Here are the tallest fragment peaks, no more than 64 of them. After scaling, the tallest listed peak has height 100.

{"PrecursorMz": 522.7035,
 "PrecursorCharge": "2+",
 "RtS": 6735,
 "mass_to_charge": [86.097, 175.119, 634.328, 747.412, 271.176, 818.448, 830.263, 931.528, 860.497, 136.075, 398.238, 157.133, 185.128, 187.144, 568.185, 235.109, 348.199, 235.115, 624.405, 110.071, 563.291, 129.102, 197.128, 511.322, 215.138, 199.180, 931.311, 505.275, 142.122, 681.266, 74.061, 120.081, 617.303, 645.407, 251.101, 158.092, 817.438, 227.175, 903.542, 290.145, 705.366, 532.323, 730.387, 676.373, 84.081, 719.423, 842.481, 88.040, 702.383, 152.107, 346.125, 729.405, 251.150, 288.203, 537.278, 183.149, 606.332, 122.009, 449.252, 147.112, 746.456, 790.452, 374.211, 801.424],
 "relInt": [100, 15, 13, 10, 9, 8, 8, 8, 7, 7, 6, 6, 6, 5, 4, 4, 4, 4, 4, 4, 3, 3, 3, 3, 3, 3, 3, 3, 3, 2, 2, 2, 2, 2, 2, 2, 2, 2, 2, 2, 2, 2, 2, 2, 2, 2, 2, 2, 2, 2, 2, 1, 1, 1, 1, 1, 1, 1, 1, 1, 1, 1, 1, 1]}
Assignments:
ion	m/z
y1	175.119
y2	290.145
y4	568.185
y5	681.266
y6	830.263
y7	931.311
b2	215.138
y1-NH3	158.092
b2-H2O	197.128
b3-H2O	346.125
a2	187.144
imm(T)	74.061
imm(L/I)	86.097
imm(D)	88.040
Match: LTC(mmts)LC(mmts)EDR, near certain
Cleavages seen: 6 of 7
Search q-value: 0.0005
Organism: Saccharomyces cerevisiae
Residues whose order the peaks leave open: C5-E6

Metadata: Sample origin: Saccharomyces cerevisiae. Sample details: material: whole cell lysate, affinity pulldown eluate; medium: YPD; time: mid-exponential phase. The enzyme used for digestion was trypsin. Mass spectrometer used: Q Exactive.